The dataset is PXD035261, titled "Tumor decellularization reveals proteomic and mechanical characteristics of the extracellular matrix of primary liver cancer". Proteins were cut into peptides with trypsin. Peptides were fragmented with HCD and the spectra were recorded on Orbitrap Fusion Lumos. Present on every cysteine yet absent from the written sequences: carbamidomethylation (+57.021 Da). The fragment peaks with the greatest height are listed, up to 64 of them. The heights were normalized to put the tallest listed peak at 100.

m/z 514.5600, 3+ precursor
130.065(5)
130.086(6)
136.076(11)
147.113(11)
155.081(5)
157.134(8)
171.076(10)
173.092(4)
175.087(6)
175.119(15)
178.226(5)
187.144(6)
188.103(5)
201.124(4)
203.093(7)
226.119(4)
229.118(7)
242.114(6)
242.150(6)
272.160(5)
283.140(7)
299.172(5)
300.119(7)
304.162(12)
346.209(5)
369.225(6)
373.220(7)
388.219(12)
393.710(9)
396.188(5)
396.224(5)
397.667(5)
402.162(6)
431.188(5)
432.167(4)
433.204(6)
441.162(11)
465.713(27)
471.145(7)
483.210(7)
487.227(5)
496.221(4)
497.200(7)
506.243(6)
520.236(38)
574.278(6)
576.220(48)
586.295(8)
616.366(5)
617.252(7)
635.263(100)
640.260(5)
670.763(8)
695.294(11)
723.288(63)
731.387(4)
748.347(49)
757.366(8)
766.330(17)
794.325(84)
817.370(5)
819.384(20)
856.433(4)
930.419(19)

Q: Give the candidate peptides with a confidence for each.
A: RCDSGFALDSEER - 99%

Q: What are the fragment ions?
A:
  175.12 y1
  201.12 LD-CO internal
  229.12 LD internal
  304.16 y2
  397.67 b7++
  432.17 b3
  433.20 y3
  520.24 y4
  576.22 b5
  617.25 y5-H2O
  635.26 y5
  695.29 a6
  723.29 b6
  748.35 y6
  766.33 a7
  794.33 b7
  819.38 y7